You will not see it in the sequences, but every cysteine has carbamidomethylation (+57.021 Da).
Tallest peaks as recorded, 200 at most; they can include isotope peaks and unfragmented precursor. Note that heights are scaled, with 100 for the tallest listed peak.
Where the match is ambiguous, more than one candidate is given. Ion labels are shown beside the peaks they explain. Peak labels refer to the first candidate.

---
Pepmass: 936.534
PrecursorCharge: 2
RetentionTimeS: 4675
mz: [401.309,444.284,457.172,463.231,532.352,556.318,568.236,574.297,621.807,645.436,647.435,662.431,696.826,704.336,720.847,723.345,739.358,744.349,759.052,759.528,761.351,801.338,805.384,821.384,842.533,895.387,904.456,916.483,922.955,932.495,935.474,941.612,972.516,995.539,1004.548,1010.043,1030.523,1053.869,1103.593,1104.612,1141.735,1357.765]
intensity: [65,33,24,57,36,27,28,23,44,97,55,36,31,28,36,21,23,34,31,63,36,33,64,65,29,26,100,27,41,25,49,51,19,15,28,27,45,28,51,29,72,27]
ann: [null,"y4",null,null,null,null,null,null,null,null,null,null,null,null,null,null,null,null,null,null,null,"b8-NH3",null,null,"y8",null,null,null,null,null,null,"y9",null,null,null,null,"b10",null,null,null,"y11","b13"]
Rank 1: GVMISNESIVTLIAGVIR - 90%
Modifications: none
Molecular formula: C82H146N22O25S
Theoretical neutral mass: 1871.0550 Da
Explained intensity: 17%
Bonds covered: 5 of 17
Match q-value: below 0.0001
Precursor neutral mass: 1871.053 Da
Stretches of unproven order: G1-E7, S8-I9, T11-I13, G15-R18

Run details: Source organism: Arabidopsis thaliana. Recorded for this sample: extract: IgG bead affinity purification, in-gel tryptic digest. The proteins underwent trypsin digestion. Instrument of acquisition: maXis.